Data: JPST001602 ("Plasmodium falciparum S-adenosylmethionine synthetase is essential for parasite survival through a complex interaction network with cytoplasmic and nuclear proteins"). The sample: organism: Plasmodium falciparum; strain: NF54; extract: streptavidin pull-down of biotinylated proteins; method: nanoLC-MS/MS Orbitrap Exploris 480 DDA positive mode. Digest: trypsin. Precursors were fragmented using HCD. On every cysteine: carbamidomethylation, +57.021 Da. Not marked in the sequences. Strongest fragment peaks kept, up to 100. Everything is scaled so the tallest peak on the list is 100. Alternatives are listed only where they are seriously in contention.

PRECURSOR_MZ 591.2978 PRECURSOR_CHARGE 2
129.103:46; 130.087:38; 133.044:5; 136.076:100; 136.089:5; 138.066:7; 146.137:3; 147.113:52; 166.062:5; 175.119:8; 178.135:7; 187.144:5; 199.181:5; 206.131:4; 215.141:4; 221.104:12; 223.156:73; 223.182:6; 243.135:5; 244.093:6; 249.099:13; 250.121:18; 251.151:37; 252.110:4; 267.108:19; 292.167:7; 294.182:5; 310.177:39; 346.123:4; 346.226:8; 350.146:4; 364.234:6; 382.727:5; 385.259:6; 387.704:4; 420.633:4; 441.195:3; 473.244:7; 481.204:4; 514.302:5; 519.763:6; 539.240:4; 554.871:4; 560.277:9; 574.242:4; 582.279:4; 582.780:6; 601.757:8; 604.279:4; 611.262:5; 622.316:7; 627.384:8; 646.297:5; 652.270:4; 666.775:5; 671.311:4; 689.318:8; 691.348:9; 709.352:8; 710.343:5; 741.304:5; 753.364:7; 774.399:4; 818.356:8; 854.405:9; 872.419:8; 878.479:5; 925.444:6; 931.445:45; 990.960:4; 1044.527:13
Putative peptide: HIIEESYYK
Match confidence: 0.99
Mods: none | Molecular formula: C55H80N12O17 | Calculated monoisotopic mass: 1180.5764 Da | Mass error: +3.9 ppm | Share of listed intensity explained: 67% | Cleavages seen: 8 of 8 | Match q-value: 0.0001 | Stretches of unproven order: none
Explained peaks: [(129.103, "y1-H2O"), (130.087, "y1-NH3"), (136.076, "imm. Y"), (147.113, "y1"), (215.141, "internal IE-CO"), (223.156, "a2"), (243.135, "internal IE"), (251.151, "b2"), (292.167, "y2-H2O"), (310.177, "y2"), (346.123, "internal EES"), (346.226, "b3-H2O"), (364.234, "b3"), (473.244, "y3"), (560.277, "y4"), (582.780, "precursor-NH3++"), (622.316, "b5"), (671.311, "y5-H2O"), (689.318, "y5"), (691.348, "b6-H2O"), (709.352, "b6"), (818.356, "y6"), (854.405, "b7-H2O"), (872.419, "b7"), (931.445, "y7"), (1044.527, "y8")]